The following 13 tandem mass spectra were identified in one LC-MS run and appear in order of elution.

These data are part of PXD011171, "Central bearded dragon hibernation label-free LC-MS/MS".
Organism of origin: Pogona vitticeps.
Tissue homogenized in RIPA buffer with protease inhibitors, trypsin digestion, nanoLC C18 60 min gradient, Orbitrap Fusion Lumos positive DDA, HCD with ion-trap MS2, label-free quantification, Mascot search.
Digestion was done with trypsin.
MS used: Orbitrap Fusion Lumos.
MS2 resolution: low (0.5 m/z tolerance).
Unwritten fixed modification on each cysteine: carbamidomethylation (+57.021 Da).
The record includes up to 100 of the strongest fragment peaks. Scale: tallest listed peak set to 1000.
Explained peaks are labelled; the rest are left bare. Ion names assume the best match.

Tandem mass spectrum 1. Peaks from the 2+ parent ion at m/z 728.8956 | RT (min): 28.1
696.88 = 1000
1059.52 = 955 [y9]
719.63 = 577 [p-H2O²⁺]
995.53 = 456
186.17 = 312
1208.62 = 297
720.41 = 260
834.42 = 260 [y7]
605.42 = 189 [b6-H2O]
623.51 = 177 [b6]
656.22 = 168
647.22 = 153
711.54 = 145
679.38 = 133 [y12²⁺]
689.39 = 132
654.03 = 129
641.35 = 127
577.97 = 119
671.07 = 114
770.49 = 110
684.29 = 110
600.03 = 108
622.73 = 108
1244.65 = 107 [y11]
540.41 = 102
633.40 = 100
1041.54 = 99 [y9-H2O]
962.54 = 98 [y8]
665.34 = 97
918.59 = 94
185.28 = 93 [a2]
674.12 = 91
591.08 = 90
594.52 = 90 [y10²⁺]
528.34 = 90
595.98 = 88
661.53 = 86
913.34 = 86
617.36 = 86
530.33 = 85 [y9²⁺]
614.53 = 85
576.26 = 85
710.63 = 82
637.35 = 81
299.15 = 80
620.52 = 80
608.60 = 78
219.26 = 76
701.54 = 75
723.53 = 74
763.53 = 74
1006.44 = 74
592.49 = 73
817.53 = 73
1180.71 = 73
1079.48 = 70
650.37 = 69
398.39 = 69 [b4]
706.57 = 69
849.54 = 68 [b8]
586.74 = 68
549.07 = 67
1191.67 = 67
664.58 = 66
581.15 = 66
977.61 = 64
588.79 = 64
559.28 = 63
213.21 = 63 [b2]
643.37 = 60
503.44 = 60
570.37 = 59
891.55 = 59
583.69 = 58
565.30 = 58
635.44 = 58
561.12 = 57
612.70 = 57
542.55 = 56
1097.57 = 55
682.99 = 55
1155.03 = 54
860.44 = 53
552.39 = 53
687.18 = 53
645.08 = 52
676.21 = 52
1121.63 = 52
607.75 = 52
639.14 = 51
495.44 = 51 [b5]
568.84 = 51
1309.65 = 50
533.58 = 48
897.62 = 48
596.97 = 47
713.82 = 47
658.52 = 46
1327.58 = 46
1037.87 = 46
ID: VLGKPKPEEM(+15.99)NAK (99%)
Elemental formula: C63H109N17O20S; Precursor error: +0.8 ppm; Backbone bonds with an ion: 7 of 12; From protein: Calglandulin (MYL4, A0A6J0U2I0); Residues: 93-105; Protein's organism: Pogona vitticeps

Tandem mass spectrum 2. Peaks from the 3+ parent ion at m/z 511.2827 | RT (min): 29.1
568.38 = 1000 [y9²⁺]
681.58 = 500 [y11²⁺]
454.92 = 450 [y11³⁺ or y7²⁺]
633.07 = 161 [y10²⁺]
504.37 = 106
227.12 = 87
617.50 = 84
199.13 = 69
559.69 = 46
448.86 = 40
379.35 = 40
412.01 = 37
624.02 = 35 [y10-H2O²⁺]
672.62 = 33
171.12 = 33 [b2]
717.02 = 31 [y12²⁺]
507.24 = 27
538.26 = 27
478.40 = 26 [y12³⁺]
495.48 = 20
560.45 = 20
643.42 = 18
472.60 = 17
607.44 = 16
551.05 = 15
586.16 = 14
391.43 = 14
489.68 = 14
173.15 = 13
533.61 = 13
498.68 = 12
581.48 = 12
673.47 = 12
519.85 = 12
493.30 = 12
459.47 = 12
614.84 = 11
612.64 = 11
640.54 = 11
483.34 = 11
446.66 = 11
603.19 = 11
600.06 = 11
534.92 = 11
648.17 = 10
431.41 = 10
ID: VAPEPEQPPRRQK (99%)
Elemental formula: C66H110N22O20; Precursor error: -0.3 ppm; Backbone bonds with an ion: 4 of 12; From protein: Synaptopodin 2-like protein (SYNPO2L, A0A6J0TH30); Residues: 135-147; Protein's organism: Pogona vitticeps

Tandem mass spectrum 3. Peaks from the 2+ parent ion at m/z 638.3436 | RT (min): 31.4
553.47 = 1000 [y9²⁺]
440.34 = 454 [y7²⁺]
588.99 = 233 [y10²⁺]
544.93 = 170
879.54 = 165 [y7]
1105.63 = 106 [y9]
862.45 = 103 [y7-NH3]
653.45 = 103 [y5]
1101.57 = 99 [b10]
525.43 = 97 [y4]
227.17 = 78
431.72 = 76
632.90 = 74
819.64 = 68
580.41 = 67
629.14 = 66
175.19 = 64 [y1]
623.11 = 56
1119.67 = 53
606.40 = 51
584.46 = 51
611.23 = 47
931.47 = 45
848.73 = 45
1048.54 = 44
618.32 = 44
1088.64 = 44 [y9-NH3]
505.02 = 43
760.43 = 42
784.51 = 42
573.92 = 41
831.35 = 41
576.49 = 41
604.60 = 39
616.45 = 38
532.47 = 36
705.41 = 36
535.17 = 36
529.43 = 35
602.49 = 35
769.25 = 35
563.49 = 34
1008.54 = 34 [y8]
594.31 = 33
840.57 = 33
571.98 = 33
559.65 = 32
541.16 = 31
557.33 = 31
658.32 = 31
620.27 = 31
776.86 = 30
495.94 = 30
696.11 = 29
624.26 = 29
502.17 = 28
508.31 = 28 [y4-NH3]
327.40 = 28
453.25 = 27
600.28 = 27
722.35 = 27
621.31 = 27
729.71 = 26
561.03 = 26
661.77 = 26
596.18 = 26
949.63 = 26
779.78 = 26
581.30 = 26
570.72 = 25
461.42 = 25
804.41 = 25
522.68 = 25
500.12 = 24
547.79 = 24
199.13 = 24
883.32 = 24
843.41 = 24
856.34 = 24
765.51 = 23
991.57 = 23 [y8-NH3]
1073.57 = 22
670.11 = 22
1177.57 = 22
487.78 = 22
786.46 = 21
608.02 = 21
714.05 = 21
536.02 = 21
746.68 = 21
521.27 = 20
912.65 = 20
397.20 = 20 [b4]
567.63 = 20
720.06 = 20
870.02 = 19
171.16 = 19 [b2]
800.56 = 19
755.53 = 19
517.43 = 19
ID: VAPEPEQPPRR (99%)
Elemental formula: C55H90N18O17; Precursor error: -0.4 ppm; Backbone bonds with an ion: 7 of 10; From protein: Synaptopodin 2-like protein (SYNPO2L, A0A6J0TH30); Residues: 135-145; Protein's organism: Pogona vitticeps

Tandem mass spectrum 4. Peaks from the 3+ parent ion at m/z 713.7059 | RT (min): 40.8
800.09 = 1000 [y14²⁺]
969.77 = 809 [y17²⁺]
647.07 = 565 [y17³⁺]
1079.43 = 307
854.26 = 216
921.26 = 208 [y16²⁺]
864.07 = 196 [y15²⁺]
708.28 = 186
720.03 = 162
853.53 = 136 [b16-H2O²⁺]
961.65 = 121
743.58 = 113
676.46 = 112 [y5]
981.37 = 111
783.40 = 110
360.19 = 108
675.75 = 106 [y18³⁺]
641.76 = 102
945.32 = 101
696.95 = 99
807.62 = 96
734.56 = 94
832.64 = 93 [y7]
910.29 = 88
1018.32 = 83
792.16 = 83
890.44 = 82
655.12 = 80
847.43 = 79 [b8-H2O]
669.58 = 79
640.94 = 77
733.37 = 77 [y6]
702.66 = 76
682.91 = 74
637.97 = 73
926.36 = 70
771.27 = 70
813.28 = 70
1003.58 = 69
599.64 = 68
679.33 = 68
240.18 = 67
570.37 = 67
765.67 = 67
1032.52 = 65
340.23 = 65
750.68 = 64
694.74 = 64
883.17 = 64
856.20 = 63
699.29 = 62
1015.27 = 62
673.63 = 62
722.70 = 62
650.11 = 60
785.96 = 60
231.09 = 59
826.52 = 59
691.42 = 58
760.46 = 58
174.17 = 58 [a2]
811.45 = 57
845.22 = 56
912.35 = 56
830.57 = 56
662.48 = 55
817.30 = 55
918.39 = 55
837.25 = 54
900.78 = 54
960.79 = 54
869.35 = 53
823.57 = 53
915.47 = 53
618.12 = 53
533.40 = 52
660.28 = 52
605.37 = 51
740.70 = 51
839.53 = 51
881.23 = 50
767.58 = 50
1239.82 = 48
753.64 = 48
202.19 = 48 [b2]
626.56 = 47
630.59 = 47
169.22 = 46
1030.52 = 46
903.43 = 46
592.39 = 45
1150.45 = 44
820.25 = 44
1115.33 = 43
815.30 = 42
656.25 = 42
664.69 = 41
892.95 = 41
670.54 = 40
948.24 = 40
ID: NSPNQPQVRDGNVGYPKLR (99%)
Elemental formula: C91H147N31O29; Precursor error: -1.0 ppm; Backbone bonds with an ion: 8 of 18; From protein: BAG family molecular chaperone regulator 3 (BAG3, A0A6J0T4C0); Residues: 72-90; Protein's organism: Pogona vitticeps

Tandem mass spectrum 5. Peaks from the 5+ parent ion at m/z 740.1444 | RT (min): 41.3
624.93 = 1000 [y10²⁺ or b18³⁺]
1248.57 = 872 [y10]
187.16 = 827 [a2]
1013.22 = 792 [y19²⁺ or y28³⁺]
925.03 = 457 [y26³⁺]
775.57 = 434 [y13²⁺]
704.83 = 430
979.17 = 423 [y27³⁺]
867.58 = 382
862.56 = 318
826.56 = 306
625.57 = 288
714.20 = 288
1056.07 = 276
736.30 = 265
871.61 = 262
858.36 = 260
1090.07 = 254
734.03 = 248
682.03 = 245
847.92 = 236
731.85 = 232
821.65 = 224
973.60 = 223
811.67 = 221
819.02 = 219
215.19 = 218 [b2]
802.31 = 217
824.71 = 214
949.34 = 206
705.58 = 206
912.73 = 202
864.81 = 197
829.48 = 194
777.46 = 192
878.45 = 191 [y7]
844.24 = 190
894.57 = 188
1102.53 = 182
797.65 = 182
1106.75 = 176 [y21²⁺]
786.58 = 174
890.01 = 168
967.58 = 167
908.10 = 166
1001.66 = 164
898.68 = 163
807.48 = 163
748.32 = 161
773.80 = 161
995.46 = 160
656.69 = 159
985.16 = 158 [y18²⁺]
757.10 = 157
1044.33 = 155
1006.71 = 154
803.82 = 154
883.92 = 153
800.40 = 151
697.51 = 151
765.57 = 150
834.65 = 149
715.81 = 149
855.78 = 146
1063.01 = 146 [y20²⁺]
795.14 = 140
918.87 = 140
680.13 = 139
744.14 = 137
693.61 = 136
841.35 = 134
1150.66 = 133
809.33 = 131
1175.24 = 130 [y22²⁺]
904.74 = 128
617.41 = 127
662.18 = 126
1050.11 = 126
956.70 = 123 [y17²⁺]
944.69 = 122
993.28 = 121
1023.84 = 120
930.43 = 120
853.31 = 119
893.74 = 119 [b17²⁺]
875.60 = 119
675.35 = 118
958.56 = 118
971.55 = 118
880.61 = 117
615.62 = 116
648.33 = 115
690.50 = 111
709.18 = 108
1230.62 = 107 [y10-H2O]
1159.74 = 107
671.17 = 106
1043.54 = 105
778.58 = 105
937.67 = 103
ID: TIESTETYSQHAHSVGGSSSTSTIPICRTSEEEK (99%)
Elemental formula: C151H242N44O62S; Precursor error: -0.0 ppm; Backbone bonds with an ion: 11 of 33; From protein: Sorbin and SH3 domain-containing protein 2 isoform X1 (SORBS2, A0ABM5GIG9); Residues: 498-531; Protein's organism: Pogona vitticeps

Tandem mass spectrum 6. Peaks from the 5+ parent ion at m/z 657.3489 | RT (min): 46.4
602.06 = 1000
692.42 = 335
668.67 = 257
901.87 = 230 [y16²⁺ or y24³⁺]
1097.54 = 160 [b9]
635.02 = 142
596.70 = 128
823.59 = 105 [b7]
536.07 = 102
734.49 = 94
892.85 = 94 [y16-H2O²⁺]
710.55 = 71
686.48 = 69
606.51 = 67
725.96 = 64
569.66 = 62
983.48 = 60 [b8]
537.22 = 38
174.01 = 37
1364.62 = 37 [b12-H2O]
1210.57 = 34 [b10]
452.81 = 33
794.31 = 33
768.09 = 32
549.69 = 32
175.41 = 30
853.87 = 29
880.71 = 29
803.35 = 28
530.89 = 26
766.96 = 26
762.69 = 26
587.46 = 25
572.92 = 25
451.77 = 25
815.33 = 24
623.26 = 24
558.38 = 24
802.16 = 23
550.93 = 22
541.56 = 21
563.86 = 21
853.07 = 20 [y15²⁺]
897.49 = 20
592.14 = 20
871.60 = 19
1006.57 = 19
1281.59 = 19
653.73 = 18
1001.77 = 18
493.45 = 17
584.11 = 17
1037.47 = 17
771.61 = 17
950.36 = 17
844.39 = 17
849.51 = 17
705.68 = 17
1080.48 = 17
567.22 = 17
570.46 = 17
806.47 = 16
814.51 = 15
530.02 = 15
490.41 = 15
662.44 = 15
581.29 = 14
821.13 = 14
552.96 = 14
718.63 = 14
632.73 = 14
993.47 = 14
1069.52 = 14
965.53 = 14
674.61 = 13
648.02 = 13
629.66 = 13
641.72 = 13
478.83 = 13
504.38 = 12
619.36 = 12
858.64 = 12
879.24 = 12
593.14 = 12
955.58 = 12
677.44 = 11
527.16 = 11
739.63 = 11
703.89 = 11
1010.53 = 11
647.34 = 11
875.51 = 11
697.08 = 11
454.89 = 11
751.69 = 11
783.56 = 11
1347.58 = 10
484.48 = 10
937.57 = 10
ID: SIQDHEICNLATVPTHGVVTRPERAQVVR (90%)
Elemental formula: C139H232N46O44S; Precursor error: +0.9 ppm; Backbone bonds with an ion: 5 of 28

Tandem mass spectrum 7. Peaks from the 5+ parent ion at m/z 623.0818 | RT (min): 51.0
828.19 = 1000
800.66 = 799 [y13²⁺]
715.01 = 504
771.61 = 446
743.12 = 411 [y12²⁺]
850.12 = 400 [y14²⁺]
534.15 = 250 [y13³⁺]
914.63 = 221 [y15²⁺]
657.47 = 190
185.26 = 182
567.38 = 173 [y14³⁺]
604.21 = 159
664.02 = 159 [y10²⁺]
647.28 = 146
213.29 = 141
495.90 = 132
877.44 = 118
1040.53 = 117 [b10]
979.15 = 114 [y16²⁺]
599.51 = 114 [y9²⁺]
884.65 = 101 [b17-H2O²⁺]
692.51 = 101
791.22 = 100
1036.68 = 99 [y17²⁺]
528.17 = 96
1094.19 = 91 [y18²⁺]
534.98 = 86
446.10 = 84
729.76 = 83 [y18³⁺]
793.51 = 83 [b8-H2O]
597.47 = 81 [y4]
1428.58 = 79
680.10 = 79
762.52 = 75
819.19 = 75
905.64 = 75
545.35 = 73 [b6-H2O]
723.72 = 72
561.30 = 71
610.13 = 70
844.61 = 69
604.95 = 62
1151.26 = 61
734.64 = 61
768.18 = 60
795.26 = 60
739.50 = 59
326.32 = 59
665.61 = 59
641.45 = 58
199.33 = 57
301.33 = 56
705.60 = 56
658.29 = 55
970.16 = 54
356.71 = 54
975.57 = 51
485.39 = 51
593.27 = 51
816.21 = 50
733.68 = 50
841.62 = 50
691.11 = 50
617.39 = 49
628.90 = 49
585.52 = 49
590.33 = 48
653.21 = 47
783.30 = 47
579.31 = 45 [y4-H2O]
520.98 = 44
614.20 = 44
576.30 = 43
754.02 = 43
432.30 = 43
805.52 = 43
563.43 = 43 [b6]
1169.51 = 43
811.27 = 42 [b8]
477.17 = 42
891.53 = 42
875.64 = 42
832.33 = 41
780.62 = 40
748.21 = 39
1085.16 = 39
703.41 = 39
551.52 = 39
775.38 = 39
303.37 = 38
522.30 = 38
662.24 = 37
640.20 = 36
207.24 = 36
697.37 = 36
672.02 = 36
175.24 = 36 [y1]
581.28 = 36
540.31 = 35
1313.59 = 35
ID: GTGISFFTNDDEEVDGTEEVKEDRHER (99%)
Elemental formula: C129H195N37O53; Precursor error: +0.8 ppm; Backbone bonds with an ion: 13 of 26; From protein: Protein phosphatase 1 regulatory subunit (PPP1R12B, A0A6J0SPH2); Residues: 856-882; Protein's organism: Pogona vitticeps

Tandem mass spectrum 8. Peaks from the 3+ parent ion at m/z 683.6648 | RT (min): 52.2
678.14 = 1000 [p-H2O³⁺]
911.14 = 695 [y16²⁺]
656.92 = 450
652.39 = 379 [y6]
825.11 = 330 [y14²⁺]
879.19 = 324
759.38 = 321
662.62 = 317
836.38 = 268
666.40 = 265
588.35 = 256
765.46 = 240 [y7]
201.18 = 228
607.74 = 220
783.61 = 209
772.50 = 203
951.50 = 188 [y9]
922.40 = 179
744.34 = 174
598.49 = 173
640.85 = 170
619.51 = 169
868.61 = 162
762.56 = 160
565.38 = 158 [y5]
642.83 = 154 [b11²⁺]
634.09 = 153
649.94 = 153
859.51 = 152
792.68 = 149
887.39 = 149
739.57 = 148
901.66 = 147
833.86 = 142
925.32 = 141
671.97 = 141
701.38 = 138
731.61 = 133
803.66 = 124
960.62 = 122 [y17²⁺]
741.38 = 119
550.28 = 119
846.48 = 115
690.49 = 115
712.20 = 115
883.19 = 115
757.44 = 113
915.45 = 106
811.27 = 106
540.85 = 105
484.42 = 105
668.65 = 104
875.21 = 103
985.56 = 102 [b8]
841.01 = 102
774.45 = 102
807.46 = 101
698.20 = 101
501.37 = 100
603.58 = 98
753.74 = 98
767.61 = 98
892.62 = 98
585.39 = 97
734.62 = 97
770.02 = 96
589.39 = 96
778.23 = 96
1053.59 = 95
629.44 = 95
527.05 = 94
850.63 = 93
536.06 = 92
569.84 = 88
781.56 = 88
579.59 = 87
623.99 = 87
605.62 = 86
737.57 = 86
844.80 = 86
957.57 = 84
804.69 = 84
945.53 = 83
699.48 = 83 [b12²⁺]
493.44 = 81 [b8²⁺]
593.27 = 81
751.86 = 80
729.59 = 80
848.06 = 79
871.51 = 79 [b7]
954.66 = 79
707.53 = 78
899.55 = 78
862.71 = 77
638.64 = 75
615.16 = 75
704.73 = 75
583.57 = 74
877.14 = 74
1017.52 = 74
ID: EVGDWRKNIDALSGM(+15.99)EGR (99%)
Elemental formula: C85H137N27O30S; Precursor error: -1.0 ppm; Backbone bonds with an ion: 9 of 17; From protein: Troponin I, cardiac muscle (TNNI3, A0ABM5EI20); Residues: 221-238; Protein's organism: Pogona vitticeps

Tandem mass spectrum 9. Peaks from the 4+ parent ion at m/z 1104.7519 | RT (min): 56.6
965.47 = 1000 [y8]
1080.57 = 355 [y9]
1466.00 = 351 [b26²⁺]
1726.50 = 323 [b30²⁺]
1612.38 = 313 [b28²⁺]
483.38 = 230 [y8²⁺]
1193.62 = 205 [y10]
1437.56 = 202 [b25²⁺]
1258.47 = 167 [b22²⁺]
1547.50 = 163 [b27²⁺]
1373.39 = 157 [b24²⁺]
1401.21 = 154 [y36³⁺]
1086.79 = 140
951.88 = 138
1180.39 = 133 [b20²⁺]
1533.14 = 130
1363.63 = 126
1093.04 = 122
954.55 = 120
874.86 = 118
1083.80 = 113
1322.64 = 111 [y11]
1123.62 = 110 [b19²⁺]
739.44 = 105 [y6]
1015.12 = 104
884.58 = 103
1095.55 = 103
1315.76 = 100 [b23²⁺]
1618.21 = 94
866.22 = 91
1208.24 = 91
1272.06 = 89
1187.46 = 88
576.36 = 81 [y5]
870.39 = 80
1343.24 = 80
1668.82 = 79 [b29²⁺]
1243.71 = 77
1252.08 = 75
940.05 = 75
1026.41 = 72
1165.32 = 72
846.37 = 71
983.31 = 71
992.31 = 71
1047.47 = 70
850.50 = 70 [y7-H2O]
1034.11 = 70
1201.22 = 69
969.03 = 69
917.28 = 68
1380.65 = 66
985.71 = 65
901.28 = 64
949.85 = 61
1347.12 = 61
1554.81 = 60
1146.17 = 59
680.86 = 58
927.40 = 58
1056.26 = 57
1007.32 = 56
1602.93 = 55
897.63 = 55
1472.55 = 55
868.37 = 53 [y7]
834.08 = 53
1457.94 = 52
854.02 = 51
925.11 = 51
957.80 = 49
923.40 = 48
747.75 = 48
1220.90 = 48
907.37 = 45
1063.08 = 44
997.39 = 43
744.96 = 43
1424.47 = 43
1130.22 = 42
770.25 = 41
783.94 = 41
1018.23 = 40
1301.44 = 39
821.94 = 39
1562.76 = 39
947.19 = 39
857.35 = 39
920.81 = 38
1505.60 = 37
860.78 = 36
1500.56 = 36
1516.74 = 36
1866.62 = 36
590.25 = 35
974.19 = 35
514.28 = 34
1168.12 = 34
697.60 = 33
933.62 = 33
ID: SQPERFQPEPYGLEDDNRSLGVDDEGYELDPEYSTVNR (99%)
Elemental formula: C189H279N51O72; Precursor error: +1.1 ppm; Backbone bonds with an ion: 15 of 37; From protein: Splicing regulator ARVCF isoform X1 (ARVCF, A0ABM5F324); Residues: 275-312; Protein's organism: Pogona vitticeps

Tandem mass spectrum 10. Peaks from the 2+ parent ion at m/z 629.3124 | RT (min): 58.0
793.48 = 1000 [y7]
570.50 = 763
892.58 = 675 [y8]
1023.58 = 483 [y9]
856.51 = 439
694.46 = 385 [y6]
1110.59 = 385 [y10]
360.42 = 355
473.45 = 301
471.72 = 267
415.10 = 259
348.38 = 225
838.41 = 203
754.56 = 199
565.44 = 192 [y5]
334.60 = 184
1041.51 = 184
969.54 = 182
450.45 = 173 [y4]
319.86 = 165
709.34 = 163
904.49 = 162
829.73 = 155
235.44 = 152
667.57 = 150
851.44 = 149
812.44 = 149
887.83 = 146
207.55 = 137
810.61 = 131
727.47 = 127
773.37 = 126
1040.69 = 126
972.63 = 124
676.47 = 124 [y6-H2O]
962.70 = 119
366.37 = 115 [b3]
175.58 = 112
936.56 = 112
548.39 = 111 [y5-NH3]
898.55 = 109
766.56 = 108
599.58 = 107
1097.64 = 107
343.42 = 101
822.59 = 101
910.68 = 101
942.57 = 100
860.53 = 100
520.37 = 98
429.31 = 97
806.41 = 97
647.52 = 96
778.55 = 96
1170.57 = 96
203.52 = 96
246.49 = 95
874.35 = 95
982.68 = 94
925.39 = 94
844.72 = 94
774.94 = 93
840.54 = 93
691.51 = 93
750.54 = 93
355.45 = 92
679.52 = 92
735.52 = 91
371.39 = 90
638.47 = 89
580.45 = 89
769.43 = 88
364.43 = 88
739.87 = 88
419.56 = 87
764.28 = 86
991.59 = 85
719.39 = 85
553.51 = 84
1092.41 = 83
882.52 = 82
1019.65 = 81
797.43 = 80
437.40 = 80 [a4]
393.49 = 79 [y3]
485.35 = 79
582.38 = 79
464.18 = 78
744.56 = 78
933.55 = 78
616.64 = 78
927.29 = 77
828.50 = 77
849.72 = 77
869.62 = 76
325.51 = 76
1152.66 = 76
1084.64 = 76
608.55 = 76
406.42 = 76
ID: FSMVVEDGFVK (99%)
Elemental formula: C58H88N12O17S; Precursor error: -0.7 ppm; Backbone bonds with an ion: 8 of 10; From protein: Peroxiredoxin-5 (PRDX5, A0A6J0UH51); Residues: 173-183; Protein's organism: Pogona vitticeps

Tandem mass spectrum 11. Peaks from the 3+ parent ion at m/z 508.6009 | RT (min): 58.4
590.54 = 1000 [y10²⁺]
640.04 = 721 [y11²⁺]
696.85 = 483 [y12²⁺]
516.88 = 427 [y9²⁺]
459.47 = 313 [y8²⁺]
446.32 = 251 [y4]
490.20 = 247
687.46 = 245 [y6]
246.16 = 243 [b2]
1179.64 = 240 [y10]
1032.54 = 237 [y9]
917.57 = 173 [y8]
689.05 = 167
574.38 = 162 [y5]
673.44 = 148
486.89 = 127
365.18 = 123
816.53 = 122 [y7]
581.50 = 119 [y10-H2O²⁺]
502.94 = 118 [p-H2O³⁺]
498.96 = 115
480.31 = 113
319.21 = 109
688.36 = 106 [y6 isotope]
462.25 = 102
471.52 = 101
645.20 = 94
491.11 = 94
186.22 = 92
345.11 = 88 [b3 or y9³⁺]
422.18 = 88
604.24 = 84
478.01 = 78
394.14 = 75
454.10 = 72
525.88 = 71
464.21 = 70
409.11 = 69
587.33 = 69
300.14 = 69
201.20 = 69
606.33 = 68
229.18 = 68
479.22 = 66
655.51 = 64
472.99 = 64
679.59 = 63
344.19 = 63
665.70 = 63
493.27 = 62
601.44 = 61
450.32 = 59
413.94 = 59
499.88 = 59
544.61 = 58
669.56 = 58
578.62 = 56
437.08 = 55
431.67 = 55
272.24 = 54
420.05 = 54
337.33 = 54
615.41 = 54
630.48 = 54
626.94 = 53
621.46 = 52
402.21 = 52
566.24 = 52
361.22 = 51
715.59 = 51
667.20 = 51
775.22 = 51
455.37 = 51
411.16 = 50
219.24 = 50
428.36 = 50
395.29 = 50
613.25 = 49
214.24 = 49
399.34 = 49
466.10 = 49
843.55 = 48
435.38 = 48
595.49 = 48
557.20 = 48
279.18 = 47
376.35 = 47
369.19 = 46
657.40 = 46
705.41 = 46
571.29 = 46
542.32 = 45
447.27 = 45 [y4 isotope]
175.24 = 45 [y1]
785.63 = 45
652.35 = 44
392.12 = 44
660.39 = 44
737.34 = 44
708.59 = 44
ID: MNVFDTELKGLTR (99%)
Elemental formula: C66H110N18O21S; Precursor error: -0.3 ppm; Backbone bonds with an ion: 10 of 12; From protein: Calcium-transporting ATPase (ATP2A2, A0ABM5F2E0); Residues: 452-464; Protein's organism: Pogona vitticeps

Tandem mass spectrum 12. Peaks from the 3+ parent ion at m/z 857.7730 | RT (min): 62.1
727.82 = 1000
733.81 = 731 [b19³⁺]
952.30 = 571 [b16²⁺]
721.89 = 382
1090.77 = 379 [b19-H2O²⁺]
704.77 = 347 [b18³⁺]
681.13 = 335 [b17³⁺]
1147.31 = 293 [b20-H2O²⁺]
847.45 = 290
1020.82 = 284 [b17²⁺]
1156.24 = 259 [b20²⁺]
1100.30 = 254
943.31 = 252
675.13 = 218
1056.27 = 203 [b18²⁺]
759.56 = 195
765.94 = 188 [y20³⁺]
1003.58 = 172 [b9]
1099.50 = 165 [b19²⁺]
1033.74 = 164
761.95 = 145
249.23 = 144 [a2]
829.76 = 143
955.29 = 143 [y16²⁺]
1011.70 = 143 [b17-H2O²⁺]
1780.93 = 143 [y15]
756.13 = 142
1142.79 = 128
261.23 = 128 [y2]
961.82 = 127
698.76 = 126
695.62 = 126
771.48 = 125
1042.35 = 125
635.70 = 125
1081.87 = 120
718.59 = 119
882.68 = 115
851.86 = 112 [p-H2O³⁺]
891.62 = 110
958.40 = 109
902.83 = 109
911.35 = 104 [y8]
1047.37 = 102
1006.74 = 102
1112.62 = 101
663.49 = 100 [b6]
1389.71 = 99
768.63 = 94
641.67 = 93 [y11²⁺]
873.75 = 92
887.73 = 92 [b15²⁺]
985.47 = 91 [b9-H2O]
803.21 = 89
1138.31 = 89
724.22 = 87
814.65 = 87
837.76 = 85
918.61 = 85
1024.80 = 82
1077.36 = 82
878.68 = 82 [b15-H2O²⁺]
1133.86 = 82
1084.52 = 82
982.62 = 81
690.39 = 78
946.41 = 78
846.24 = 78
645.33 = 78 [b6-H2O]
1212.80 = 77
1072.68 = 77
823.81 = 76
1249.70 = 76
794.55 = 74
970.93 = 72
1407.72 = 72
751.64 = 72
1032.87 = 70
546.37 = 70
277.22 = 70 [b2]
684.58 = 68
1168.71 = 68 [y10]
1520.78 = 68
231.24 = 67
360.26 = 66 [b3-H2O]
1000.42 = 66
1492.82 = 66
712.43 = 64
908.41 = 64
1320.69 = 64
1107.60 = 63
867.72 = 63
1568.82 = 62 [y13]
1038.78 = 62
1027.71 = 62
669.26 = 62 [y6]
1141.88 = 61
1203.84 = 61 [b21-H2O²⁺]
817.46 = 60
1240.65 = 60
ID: EFTEGVKPDWTITRIEHASLLE (99%)
Elemental formula: C116H179N29O37; Precursor error: -1.7 ppm; Backbone bonds with an ion: 13 of 21; From protein: M-AAA protease-interacting protein 1, mitochondrial (MAIP1, A0A6J0TRR2); Residues: 235-256; Protein's organism: Pogona vitticeps

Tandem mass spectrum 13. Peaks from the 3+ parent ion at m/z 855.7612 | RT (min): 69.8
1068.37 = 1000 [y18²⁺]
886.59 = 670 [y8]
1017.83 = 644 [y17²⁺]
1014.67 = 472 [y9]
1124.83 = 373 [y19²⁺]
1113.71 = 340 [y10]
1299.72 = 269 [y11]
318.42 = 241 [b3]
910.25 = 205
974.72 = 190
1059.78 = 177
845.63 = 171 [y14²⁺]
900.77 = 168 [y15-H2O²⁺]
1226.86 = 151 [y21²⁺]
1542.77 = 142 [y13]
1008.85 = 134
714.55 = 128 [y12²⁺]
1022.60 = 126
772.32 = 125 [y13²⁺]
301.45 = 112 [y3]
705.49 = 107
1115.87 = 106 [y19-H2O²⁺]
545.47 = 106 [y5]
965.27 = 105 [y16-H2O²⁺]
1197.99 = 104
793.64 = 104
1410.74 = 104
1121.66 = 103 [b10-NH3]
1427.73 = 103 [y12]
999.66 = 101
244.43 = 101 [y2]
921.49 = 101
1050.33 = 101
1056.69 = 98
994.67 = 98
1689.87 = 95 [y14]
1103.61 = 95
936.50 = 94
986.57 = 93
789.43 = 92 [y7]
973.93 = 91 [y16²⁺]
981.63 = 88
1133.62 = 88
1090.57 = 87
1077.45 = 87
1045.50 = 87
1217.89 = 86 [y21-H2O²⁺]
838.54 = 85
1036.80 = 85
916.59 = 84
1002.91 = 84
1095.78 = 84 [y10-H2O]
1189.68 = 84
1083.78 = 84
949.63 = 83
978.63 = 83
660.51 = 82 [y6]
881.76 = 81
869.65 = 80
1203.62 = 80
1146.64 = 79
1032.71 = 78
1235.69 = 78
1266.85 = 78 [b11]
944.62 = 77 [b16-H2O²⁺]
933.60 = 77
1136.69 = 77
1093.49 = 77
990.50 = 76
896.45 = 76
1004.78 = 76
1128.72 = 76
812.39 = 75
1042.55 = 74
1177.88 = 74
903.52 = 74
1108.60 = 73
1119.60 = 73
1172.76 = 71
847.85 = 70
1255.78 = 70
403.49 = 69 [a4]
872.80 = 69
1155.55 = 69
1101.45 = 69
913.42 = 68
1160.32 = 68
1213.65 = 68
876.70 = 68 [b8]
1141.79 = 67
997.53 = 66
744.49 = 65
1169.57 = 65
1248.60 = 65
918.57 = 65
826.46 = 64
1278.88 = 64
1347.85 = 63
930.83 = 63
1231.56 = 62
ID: LGFLTSEQFDQWVKPEDMLGPK (99%)
Elemental formula: C118H177N27O35S; Precursor error: -0.1 ppm; Backbone bonds with an ion: 17 of 21; From protein: Fumarate hydratase, mitochondrial (FH, A0A6J0VAM0); Residues: 479-500; Protein's organism: Pogona vitticeps